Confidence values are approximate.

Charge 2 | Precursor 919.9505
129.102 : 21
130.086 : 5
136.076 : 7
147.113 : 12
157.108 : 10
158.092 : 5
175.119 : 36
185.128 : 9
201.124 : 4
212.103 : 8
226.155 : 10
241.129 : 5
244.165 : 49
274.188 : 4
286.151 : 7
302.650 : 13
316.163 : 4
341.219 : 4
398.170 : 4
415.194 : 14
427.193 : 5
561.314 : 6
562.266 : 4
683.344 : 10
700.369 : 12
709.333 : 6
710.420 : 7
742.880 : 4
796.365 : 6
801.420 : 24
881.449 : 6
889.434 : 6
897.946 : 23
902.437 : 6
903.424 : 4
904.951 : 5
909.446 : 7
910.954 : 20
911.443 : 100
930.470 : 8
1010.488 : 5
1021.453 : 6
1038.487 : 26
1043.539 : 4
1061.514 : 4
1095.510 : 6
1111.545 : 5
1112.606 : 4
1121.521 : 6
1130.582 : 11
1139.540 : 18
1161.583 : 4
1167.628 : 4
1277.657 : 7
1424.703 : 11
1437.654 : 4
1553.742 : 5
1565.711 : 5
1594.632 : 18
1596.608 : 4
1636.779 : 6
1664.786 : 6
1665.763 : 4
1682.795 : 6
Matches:
1) REEFFSIETPSNQVR (confidence 0.90)
Modified residues: none | Monoisotopic mass: 1837.8959 Da | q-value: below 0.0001 | Source protein: Fascin 2 (EmuJ_000181100, A0A087W040) | Protein positions: 275-289 | Species: Echinococcus multilocularis | Measured neutral mass: 1837.886 Da | Order not fixed by the main ion series: P10-N12
Ion assignments:
129.102 : 21 none
130.086 : 5 none
136.076 : 7 none
147.113 : 12 none
157.108 : 10 y1-H2O
158.092 : 5 y1-NH3
175.119 : 36 y1
185.128 : 9 none
201.124 : 4 int(SI)
212.103 : 8 none
226.155 : 10 none
241.129 : 5 none
244.165 : 49 none
274.188 : 4 y2
286.151 : 7 b2
302.650 : 13 none
316.163 : 4 none
341.219 : 4 none
398.170 : 4 b3-NH3
415.194 : 14 b3
427.193 : 5 int(PSNQ)
561.314 : 6 none
562.266 : 4 b4
683.344 : 10 y6-NH3
700.369 : 12 y6
709.333 : 6 b5
710.420 : 7 none
742.880 : 4 none
796.365 : 6 b6
801.420 : 24 y7
881.449 : 6 a7
889.434 : 6 none
897.946 : 23 none
902.437 : 6 none
903.424 : 4 none
904.951 : 5 none
909.446 : 7 b7
910.954 : 20 prec-H2O++
911.443 : 100 prec-NH3++
930.470 : 8 y8
1010.488 : 5 a8
1021.453 : 6 b8-NH3
1038.487 : 26 b8
1043.539 : 4 y9
1061.514 : 4 none
1095.510 : 6 none
1111.545 : 5 a9
1112.606 : 4 none
1121.521 : 6 b9-H2O
1130.582 : 11 y10
1139.540 : 18 b9
1161.583 : 4 none
1167.628 : 4 none
1277.657 : 7 y11
1424.703 : 11 y12
1437.654 : 4 b12
1553.742 : 5 y13
1565.711 : 5 b13
1594.632 : 18 none
1596.608 : 4 none
1636.779 : 6 none
1664.786 : 6 b14
1665.763 : 4 y14-NH3
1682.795 : 6 y14

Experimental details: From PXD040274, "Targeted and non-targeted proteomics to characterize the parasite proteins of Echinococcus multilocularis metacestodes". Taxon: Echinococcus multilocularis. Sample conditions: material: metacestode vesicle tissue; method: nanoLC C18, Q Exactive, data-dependent label-free. The sample was digested using trypsin. Fragmentation | HCD.